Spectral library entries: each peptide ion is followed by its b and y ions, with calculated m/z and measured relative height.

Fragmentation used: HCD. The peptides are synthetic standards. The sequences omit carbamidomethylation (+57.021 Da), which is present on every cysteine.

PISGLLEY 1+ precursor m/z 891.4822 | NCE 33
#1 182.081 <10> (y1)
#2 211.144 <360> (b2)
#3 298.176 <350> (b3)
#4 311.124 <50> (y2)
#5 355.198 <920> (b4)
#6 424.208 <60> (y3)
#7 468.282 <1000> (b5)
#8 581.366 <380> (b6)
#9 681.345 <20> (y6)
#10 710.408 <240> (b7)

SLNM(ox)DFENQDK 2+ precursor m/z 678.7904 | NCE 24
#1 147.113 <50> (y1)
#2 201.123 <190> (b2)
#3 262.140 <120> (y2)
#4 315.166 <90> (b3)
#5 390.198 <50> (y3)
#6 462.202 <90> (b4)
#7 504.241 <170> (y4)
#8 521.711 <40> (y8(2+))
#9 577.229 <60> (b5)
#10 578.732 <1000> (y9(2+))
#11 633.284 <160> (y5)
#12 635.274 <80> (y10(2+))
#13 724.297 <30> (b6)
#14 780.352 <160> (y6)
#15 853.340 <30> (b7)
#16 895.379 <290> (y7)
#17 967.383 <20> (b8)
#18 1042.415 <170> (y8)
#19 1095.441 <20> (b9)
#20 1156.458 <290> (y9)
#21 1210.468 <20> (b10)

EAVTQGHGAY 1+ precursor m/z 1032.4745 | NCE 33
#1 182.081 <70> (y1)
#2 201.087 <150> (b2)
#3 300.155 <130> (b3)
#4 310.140 <50> (y3)
#5 401.203 <120> (b4)
#6 447.199 <1000> (y4)
#7 504.220 <750> (y5)
#8 529.262 <50> (b5)
#9 586.283 <150> (b6)
#10 632.279 <170> (y6)
#11 723.342 <630> (b7)
#12 733.326 <530> (y7)
#13 780.363 <660> (b8)
#14 832.395 <160> (y8)
#15 851.401 <580> (b9)
#16 903.432 <40> (y9)

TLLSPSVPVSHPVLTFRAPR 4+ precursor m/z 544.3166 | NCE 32
#1 215.139 <240> (b2)
#2 328.223 <40> (b3)
#3 415.255 <20> (b4)
#4 492.953 <160> (y13(3+))
#5 525.975 <30> (y14(3+))
#6 528.819 <80> (y9(2+))
#7 587.337 <100> (y16(3+))
#8 597.349 <30> (y10(2+))
#9 616.348 <10> (y17(3+))
#10 640.865 <80> (y11(2+))
#11 690.399 <40> (y12(2+))
#12 738.925 <1000> (y13(2+))
#13 788.460 <50> (y14(2+))
#14 831.976 <90> (y15(2+))
#15 880.502 <50> (y16(2+))
#16 1056.631 <10> (y9)

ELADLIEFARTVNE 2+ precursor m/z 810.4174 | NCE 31
#1 148.060 <80> (y1)
#2 243.134 <330> (b2)
#3 262.103 <210> (y2)
#4 314.171 <50> (b3)
#5 429.198 <310> (b4)
#6 542.282 <270> (b5)
#7 618.321 <210> (y5)
#8 655.366 <60> (b6)
#9 689.358 <320> (y6)
#10 784.409 <30> (b7)
#11 836.426 <490> (y7)
#12 965.469 <1000> (y8)
#13 1078.553 <660> (y9)
#14 1158.615 <60> (b10)
#15 1191.637 <160> (y10)
#16 1259.663 <30> (b11)
#17 1306.664 <230> (y11)
#18 1358.731 <130> (b12)
#19 1377.701 <150> (y12)

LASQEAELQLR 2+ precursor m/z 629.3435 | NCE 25
#1 175.119 <140> (y1)
#2 185.128 <450> (b2)
#3 272.160 <110> (b3)
#4 288.203 <190> (y2)
#5 400.219 <90> (b4)
#6 416.262 <260> (y3)
#7 493.767 <120> (y8(2+))
#8 529.262 <210> (b5)
#9 529.346 <330> (y4)
#10 537.283 <440> (y9(2+))
#11 572.801 <70> (y10(2+))
#12 600.299 <50> (b6)
#13 658.388 <480> (y5)
#14 729.425 <920> (y6)
#15 842.425 <20> (b8)
#16 858.468 <1000> (y7)
#17 970.484 <60> (b9)
#18 986.527 <220> (y8)
#19 1073.559 <620> (y9)
#20 1144.596 <130> (y10)

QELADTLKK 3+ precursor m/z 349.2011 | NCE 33
#1 147.113 <900> (y1)
#2 194.650 <40> (y3(2+))
#3 245.173 <210> (y4(2+))
#4 258.108 <70> (b2)
#5 275.208 <1000> (y2)
#6 302.687 <150> (y5(2+))
#7 338.205 <280> (y6(2+))
#8 371.193 <50> (b3)
#9 388.292 <450> (y3)
#10 394.747 <40> (y7(2+))
#11 450.245 <40> (b8(2+))
#12 489.340 <600> (y4)
#13 604.366 <680> (y5)
#14 675.404 <620> (y6)
#15 788.488 <30> (y7)

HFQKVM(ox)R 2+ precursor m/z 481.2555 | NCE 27
#1 175.119 <120> (y1)
#2 285.135 <1000> (b2)
#3 322.154 <40> (y2)
#4 412.726 <410> (y6(2+))
#5 421.223 <100> (y3)
#6 541.288 <40> (b4)
#7 549.318 <230> (y4)
#8 640.357 <30> (b5)
#9 677.376 <890> (y5)
#10 787.392 <40> (b6)
#11 824.445 <620> (y6)

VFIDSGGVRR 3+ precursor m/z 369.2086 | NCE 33
#1 175.119 <500> (y1)
#2 247.144 <80> (b2)
#3 272.669 <40> (y5(2+))
#4 316.185 <1000> (y6(2+))
#5 373.699 <390> (y7(2+))
#6 430.241 <580> (y8(2+))
#7 475.255 <130> (b4)
#8 503.775 <350> (y9(2+))
#9 544.331 <40> (y5)
#10 631.363 <140> (y6)
#11 746.390 <180> (y7)

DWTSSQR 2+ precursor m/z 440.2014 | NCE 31
#1 175.119 <100> (y1)
#2 302.114 <130> (b2)
#3 303.178 <20> (y2)
#4 390.210 <70> (y3)
#5 477.242 <340> (y4)
#6 578.289 <1000> (y5)

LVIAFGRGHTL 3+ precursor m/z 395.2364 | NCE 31
#1 132.102 <130> (y1)
#2 213.160 <510> (b2)
#3 233.150 <250> (y2)
#4 370.208 <160> (y3)
#5 394.214 <170> (y7(2+))
#6 429.733 <400> (y8(2+))
#7 486.275 <300> (y9(2+))
#8 526.804 <40> (b10(2+))
#9 535.809 <60> (y10(2+))
#10 583.331 <20> (y5)
#11 640.353 <300> (y6)
#12 787.421 <740> (y7)
#13 858.458 <1000> (y8)
#14 971.542 <40> (y9)